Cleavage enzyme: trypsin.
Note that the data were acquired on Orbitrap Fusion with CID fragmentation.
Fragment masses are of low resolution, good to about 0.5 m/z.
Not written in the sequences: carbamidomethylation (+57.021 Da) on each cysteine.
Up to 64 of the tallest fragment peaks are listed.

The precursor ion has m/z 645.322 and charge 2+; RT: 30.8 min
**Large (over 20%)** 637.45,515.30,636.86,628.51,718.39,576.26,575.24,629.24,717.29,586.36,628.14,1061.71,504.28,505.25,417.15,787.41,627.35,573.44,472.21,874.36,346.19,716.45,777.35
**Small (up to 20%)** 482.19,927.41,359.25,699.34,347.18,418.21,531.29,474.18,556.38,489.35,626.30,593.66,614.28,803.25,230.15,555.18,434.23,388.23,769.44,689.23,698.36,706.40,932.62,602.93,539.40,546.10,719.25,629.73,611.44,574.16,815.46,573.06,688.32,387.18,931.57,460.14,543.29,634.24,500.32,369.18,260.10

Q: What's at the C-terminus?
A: That is arginine (R).

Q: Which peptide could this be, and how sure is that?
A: TQETLAAASAGNR
Probability: 99%

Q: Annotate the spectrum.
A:
  230.15 b2
  346.19 y3
  359.25 b3 or y8++
  417.15 y4
  460.14 b4
  504.28 y5
  555.18 b5-H2O
  575.24 y6
  626.30 b6-H2O
  627.35 b6-NH3
  698.36 b7-NH3
  699.34 y8-H2O
  717.29 y8
  769.44 b8-NH3
  927.41 b10-NH3
  931.57 y10

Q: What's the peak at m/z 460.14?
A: The peak at m/z 460.14 is b4: the first 4 residues (TQET), charge 1+.